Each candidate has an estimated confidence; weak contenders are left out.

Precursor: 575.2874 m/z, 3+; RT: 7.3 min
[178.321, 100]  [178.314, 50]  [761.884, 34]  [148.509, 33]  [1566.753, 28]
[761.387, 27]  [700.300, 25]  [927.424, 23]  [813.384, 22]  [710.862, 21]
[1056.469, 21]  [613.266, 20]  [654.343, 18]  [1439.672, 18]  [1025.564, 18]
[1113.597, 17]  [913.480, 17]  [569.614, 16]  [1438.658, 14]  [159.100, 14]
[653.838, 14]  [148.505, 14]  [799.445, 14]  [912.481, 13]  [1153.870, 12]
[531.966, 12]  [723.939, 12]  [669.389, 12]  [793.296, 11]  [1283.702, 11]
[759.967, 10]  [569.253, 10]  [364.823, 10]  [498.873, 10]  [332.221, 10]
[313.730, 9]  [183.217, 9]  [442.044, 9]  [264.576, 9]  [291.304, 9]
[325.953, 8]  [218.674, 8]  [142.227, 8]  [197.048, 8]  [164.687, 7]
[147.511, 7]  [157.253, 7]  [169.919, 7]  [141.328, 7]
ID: EGTNHGSLNERPEKR (99%)
Mods: none
Share of listed intensity explained: 49%
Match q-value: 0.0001
Identified fragments:
159.100 → z1+
669.389 → z5+
912.481 → z7+
1025.564 → z8+
653.838 → z11++
710.862 → z12++
761.387 → z13++
613.266 → c6+
700.300 → c7+
813.384 → c8+
927.424 → c9+
1056.469 → c10+
1438.658 → c13+
1566.753 → c14+
799.445 → z6+H+
913.480 → z7+H+
1113.597 → z9+H+
569.614 → precursor-NH3+++
654.343 → z11++ iso1
761.884 → z13++ iso1
1439.672 → c13+ iso1

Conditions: The sample: organism: Homo sapiens; method: Orbitrap Fusion Lumos, trypsin digest, EThcD. The sample was digested using trypsin. MS/MS fragmentation: EThcD.